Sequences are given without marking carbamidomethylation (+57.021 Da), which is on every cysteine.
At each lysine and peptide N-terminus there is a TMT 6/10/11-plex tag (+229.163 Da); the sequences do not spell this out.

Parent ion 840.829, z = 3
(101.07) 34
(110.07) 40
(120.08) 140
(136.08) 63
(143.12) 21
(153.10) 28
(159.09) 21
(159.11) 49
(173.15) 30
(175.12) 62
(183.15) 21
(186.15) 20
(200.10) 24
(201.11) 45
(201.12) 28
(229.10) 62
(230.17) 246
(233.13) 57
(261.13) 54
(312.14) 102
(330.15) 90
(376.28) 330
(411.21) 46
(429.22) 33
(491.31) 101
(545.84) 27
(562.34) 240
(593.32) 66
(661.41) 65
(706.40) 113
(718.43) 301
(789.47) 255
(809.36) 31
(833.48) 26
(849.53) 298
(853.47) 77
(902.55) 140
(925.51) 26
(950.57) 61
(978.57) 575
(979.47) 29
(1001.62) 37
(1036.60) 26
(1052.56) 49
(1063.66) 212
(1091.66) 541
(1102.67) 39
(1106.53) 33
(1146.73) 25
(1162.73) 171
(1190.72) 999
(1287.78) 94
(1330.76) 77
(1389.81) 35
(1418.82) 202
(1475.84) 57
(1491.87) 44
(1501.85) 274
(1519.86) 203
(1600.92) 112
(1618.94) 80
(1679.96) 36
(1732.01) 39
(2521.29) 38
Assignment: FKDEIVPMTVLAGVADK
Conf.: 99%
PTMs: only the fixed ones
Formula: C107[13C]12H197N22[15N]3O31S
Monoisotopic mass: 2519.4642 Da
Cleavages seen: 14 of 16
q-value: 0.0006
Source protein: Acetyl-CoA C-acyltransferase (H16_A1528, Q0KBG1)
Residues: 186-202
Precursor neutral mass: 2519.465 Da
Residues whose order the peaks leave open: F1-D3
Peak assignments: 1190.72 is b6, 978.57 is b4, 1091.66 is b5, 376.28 is y1, 718.43 is y5, 849.53 is b3, 1501.85 is b9-H2O, 789.47 is y6, 230.17 is intact tag, 562.34 is y3, 1063.66 is a5, 1519.86 is b9, 1418.82 is b8, 1162.73 is a6, 120.08 is Imm-F, 902.55 is y7, 1600.92 is b10-H2O, 312.14 is int PMT-H2O, 491.31 is y2, 1287.78 is b7, 330.15 is int PMT, 1618.94 is b10, 1330.76 is y11, 661.41 is y4, 229.10 is int PM, 950.57 is a4, 201.11 is int PM-CO, 1491.87 is a9, 1102.67 is y9, 1732.01 is b11, 1001.62 is y8, 429.22 is int VPMT, 201.12 is int TV

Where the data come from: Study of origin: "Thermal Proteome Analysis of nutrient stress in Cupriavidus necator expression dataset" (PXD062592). Species: Cupriavidus necator H16. For digestion, trypsin was used. MS used: Q Exactive. Charge deconvolution was applied to those fragments whose charge was readable.